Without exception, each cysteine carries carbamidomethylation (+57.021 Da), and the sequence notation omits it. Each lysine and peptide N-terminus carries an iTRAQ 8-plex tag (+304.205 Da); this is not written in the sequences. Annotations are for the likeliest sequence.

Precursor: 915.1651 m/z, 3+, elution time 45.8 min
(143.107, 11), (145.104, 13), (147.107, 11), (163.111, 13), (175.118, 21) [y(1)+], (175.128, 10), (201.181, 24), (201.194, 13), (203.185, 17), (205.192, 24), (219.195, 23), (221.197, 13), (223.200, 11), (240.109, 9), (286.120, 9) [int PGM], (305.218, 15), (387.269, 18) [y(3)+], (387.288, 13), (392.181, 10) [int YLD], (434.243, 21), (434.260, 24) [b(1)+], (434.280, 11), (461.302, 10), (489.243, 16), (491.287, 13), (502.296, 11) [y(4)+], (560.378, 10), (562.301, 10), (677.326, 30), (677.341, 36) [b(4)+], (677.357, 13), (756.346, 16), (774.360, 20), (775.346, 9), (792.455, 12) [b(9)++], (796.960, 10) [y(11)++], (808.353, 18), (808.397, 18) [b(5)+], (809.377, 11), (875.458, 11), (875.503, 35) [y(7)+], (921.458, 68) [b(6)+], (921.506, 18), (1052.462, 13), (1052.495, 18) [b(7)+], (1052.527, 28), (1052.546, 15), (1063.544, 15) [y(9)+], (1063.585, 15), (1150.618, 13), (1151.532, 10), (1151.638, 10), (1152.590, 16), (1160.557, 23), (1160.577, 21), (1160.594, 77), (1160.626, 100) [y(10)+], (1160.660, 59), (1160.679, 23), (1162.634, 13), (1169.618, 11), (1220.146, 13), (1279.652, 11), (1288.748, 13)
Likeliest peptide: EGADMLMVKPGMPYLDIVR
Reliability: high
Modified residues: only the fixed ones
Molecular formula: C108[13C]14H203N29[15N]2O33S3
Monoisotopic mass: 2742.4732 Da
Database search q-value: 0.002
Protein's organism: Felis catus

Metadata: Species of origin: Felis catus. Peptides were produced with trypsin as the protease. The measurements were made on TripleTOF 5600.